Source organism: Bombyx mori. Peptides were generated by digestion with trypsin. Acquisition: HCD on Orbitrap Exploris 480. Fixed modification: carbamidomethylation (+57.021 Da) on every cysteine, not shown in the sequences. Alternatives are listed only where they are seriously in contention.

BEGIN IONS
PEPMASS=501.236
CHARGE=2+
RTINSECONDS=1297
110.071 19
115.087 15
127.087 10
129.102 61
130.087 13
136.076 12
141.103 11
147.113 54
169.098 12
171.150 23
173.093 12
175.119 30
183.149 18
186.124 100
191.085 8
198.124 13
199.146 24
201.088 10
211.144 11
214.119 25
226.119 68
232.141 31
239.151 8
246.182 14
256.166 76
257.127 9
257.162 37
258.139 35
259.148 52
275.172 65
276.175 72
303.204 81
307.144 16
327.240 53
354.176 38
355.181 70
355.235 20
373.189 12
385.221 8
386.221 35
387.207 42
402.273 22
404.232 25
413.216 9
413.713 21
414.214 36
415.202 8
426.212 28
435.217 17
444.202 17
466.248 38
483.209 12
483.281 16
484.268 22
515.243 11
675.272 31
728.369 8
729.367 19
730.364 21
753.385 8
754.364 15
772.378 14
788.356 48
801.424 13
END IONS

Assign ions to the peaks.
y1 = 147.113, y2 = 307.144, y3 = 444.202, y4 = 515.243, y5 = 675.272, y6 = 788.356, b2 = 214.119, y1-H2O = 129.102, y1-NH3 = 130.087, a2 = 186.124, immonium H = 110.071

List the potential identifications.
NVICAHCK (99%)

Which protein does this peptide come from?
DnaJ-1 (C7AQY9), residues 138 to 145.

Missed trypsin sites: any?
Zero missed sites.

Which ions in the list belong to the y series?
y1, y2, y3, y4, y5 and y6.

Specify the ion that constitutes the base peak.
m/z 186.124 is a2: the first 2 residues (NV), charge 1+, minus CO.